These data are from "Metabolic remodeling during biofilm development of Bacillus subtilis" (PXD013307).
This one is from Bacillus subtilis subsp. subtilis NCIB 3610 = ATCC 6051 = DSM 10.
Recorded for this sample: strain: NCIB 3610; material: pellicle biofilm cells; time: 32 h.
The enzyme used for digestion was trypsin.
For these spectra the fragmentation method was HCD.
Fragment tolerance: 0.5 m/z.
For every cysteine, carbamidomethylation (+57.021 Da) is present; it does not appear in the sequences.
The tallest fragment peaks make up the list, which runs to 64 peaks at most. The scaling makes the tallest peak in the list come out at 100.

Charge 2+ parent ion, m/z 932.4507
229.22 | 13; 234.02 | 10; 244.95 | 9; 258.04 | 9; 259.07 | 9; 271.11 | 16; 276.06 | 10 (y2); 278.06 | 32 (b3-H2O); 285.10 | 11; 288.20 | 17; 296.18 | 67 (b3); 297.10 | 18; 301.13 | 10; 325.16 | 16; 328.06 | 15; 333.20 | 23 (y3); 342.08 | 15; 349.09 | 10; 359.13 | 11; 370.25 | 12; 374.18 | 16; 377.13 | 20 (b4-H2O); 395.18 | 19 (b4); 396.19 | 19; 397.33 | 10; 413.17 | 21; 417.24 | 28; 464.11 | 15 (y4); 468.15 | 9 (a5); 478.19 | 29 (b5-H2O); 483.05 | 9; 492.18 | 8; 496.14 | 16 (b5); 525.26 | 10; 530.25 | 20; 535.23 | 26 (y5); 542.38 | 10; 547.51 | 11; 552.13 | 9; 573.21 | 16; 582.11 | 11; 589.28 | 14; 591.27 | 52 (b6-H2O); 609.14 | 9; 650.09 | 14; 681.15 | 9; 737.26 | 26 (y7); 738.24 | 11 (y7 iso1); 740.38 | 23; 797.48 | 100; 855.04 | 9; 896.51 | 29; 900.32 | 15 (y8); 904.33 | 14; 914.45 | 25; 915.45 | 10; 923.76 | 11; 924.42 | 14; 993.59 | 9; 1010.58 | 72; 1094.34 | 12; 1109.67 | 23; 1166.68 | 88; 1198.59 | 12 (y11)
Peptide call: GHTVTIGGQLYSDAMGEK
Match confidence: 99%
Also possible: none in contention
Mods: none
Mass error: +1.9 ppm
Matched intensity: 30%
Cleavages seen: 10 of 17
Observed mass: 1862.887 Da
Stretches of unproven order: G1-T3, I6-G7, G8-L10, S12-D13, E17-K18